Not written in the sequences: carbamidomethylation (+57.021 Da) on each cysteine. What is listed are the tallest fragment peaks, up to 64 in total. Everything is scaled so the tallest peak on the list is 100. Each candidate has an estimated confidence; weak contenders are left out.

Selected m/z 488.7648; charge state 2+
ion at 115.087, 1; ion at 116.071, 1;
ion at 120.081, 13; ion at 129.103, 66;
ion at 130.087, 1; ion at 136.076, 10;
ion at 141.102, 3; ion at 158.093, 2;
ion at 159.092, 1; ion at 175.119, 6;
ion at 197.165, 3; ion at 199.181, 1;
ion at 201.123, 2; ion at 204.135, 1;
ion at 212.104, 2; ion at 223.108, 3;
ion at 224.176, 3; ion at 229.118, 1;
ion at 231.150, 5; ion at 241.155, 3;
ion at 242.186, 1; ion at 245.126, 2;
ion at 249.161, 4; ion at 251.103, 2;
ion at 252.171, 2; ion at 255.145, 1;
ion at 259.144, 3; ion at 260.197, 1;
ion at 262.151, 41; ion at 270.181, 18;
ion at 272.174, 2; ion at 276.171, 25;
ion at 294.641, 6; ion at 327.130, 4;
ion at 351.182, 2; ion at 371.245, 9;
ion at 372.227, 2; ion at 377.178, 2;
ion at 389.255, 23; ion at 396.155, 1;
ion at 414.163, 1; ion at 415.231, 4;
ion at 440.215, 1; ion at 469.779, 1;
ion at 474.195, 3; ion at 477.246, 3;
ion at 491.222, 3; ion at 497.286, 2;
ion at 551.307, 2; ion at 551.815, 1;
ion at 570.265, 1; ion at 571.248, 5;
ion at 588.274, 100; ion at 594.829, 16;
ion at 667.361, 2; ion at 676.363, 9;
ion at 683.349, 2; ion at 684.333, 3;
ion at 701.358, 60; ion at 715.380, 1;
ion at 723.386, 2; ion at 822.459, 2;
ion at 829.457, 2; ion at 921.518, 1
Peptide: FKLPNDSR (99%)
Modifications: none
Formula: C43H69N13O13
Calculated mass: 975.5138 Da
Explained intensity: 65%
Bond coverage: 7 of 7
Organism: Homo sapiens
Precursor neutral mass: 975.515 Da
Explained peaks: 120.081 F immonium | 158.093 y1-NH3+ | 175.119 y1+ | 212.104 internal PN | 242.186 internal KL | 245.126 y2-NH3+ | 259.144 b2-NH3+ | 262.151 y2+ | 276.171 b2+ | 294.641 y5++ | 327.130 internal PND | 351.182 y6++ | 371.245 b3-H2O+ | 372.227 b3-NH3+ | 377.178 y3+ | 389.255 b3+ | 414.163 internal PNDS | 415.231 y7++ | 440.215 internal LPND | 474.195 y4-NH3+ | 491.222 y4+ | 570.265 y5-H2O+ | 571.248 y5-NH3+ | 588.274 y5+ | 683.349 y6-H2O+ | 684.333 y6-NH3+ | 701.358 y6+ | 715.380 b6+ | 829.457 y7+

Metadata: The analysed material came from Homo sapiens. Dissociation method: HCD.